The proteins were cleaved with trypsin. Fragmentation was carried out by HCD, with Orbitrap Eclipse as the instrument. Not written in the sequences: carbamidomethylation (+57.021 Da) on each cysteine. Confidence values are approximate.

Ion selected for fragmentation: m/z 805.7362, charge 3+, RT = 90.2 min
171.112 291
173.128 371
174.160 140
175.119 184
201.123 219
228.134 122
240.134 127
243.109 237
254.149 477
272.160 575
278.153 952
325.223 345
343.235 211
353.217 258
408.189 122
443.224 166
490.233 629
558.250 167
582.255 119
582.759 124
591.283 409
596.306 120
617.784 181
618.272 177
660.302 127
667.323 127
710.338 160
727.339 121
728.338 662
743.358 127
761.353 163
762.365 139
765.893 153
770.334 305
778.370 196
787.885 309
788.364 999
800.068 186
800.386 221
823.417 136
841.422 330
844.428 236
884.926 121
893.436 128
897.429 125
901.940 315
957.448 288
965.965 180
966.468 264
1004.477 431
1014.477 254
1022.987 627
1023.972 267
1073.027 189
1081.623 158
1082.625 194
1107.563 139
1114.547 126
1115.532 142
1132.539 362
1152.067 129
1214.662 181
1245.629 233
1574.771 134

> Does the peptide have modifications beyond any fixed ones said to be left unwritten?
None to report.

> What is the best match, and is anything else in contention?
1. LGTVNQDLSNQLQYLHTPDMK | firm

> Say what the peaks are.
278.153 -> y2, 490.233 -> y4, 591.283 -> y5, 728.338 -> y6, 841.422 -> y7, 1004.477 -> y8, 1132.539 -> y9, 1245.629 -> y10, 787.885 -> y13^2, 844.428 -> y14^2, 901.940 -> y15^2, 965.965 -> y16^2, 1022.987 -> y17^2, 171.112 -> b2, 272.160 -> b3, 1574.771 -> b14, 1114.547 -> y9-H2O, 1115.532 -> y9-NH3, 893.436 -> y15-NH3^2, 957.448 -> y16-NH3^2, 1014.477 -> y17-NH3^2, 254.149 -> b3-H2O, 353.217 -> b4-H2O, 596.306 -> b6-NH3, 710.338 -> b7-H2O, 823.417 -> b8-H2O, 800.068 -> parent-NH3^3, 173.128 -> internal-TV-CO, 201.123 -> internal-TV, 243.109 -> internal-NQ, 443.224 -> internal-TVNQ, 966.468 -> y16^2 isotope